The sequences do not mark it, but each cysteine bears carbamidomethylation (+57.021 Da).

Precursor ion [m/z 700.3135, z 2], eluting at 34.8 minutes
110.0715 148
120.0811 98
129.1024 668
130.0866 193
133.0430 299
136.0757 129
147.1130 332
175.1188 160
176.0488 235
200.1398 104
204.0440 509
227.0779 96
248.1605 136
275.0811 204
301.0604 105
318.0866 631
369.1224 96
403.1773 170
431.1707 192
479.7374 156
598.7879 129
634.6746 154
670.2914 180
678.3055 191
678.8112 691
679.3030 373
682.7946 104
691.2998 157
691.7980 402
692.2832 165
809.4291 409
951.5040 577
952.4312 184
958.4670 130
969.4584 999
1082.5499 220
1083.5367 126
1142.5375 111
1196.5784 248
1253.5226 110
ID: [+43.0058]-CNICGNRFSTK
How sure: very strong
Modified residues: carbamylation on the N-terminus
Molecular formula: C55H90N20O19S2
Monoisotopic mass: 1398.6133 Da
Bonds covered: 6 of 10
Order not shown by the fragments: G5-S9
Fragment matches:
147.1130  y1
248.1605  y2
809.4291  y7
969.4584  y8
1082.5499  y9
1196.5784  y10
204.0440  b1
318.0866  b2
431.1707  b3
1253.5226  b10
129.1024  y1-18
130.0866  y1-17
952.4312  y8-17
301.0604  b2-17
176.0488  a1
403.1773  a3
691.7980  parent-17^2
120.0811  imm(F)
133.0430  imm(C(cam))

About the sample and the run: This sample is of Homo sapiens origin. Sample conditions: strain: U2OS; treatment: hydroxyurea; time: 24 h; extract: His10-SUMO-2 conjugate purification (denaturing). Proteins were subjected to digestion with trypsin. Ion dissociation was performed by HCD.